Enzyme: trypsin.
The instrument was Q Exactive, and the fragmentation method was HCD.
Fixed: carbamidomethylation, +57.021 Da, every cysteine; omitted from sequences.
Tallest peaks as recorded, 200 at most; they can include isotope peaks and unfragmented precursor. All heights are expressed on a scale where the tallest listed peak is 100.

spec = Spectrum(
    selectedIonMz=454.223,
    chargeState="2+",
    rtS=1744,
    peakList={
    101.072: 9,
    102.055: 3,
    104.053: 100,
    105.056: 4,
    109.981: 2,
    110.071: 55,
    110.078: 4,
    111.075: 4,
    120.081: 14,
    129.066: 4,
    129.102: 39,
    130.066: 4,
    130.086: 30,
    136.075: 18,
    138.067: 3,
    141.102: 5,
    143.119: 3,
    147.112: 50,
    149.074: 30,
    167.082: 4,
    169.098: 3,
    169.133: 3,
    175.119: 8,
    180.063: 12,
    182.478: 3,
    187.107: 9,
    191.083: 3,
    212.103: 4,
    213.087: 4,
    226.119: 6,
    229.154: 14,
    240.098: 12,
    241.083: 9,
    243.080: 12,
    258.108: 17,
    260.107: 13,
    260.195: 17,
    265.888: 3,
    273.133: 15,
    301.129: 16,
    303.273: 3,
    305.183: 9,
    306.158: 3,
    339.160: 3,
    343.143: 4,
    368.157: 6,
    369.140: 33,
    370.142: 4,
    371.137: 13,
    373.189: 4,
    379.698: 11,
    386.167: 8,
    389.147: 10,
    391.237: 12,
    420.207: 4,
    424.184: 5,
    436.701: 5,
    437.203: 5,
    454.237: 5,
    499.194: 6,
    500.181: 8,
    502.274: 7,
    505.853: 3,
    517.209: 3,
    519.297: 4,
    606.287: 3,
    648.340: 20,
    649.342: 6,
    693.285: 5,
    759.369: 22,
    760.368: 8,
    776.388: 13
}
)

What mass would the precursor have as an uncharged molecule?
906.431 Da = 2 × (m/z − 1.00728).

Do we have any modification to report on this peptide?
Negative.

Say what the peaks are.
m/z 147.112: y1 +K
m/z 260.195: y2 +L
m/z 391.237: y3 +M
m/z 519.297: y4 +Q
m/z 648.340: y5 +E
m/z 776.388: y6 +Q
m/z 260.107: b2 +MQ
m/z 389.147: b3 +E
m/z 517.209: b4 +Q
m/z 129.102: y1-H2O
m/z 130.086: y1-NH3
m/z 502.274: y4-NH3
m/z 759.369: y6-NH3
m/z 379.698: y6-H2O(2+)
m/z 243.080: b2-NH3
m/z 371.137: b3-H2O
m/z 499.194: b4-H2O
m/z 500.181: b4-NH3
m/z 240.098: int QE-H2O
m/z 258.108: int QE
m/z 368.157: int QEQ-H2O
m/z 373.189: int QML
m/z 386.167: int QEQ
m/z 101.072: Imm-Q
m/z 102.055: Imm-E
m/z 104.053: Imm-M
m/z 105.056: Imm-M M+1
m/z 649.342: y5 M+1
m/z 760.368: y6-NH3 M+1

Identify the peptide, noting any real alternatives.
MQEQMLK
Estimated confidence: 99%

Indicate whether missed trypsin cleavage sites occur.
Zero.

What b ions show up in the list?
b2, b3 and b4.